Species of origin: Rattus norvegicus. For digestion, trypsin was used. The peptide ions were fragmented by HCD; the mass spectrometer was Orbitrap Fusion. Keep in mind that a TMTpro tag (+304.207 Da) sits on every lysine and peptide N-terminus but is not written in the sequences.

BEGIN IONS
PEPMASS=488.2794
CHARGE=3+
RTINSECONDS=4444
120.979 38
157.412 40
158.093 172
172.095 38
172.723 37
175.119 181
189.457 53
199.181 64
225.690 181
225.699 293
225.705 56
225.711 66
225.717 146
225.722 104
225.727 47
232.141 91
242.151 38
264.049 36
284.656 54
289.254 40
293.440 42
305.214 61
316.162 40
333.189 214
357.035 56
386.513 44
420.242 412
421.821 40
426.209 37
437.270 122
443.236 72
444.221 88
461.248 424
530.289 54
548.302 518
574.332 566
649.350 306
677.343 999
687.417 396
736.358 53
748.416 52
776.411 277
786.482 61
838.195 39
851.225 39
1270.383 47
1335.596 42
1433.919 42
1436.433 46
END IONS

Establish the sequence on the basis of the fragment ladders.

In neutral form, the 3+ precursor at m/z 488.2794 has a mass of 1461.816 Da.

From the C-terminus, the y series, with water plus one proton (19.018) as its origin:
y1 175.119: +156.101 = R
y2 232.141: +57.022 = G
y3 333.189: +101.048 = T
y4 461.248: +128.059 = Q
y5 574.332: +113.084 = L/I
y6 687.417: +113.085 = L/I
y7 786.482: +99.065 = V
Going from the last y ion to the whole peptide (MH+): 676.34 = residues left unassigned

b series, N-terminal end first, starting from the mass of a proton (1.007):
b1 420.242: +419.235 = D with the terminal +304.21
b2 548.302: +128.060 = Q
b3 677.343: +129.041 = E
b4 776.411: +99.068 = V

Match = DQEVLLQTGR, mass (calc.) = 1461.811 Da. The mass differences alone cannot distinguish L from I.

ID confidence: near certain
Peak annotations: y(1) +R = 175.119 | y(2) +G = 232.141 | y(3) +T = 333.189 | y(4) +Q = 461.248 | y(5) +L = 574.332 | y(6) +L = 687.417 | y(7) +V = 786.482 | b(1) +D = 420.242 | b(2) +Q = 548.302 | b(3) +E = 677.343 | b(4) +V = 776.411 | y(1)-NH3 = 158.093 | y(3)-NH3 = 316.162 | y(4)-H2O = 443.236 | y(4)-NH3 = 444.221 | b(2)-H2O = 530.289 | a(3) = 649.350 | a(4) = 748.416 | int(LQ) = 242.151 | cleaved tag = 305.214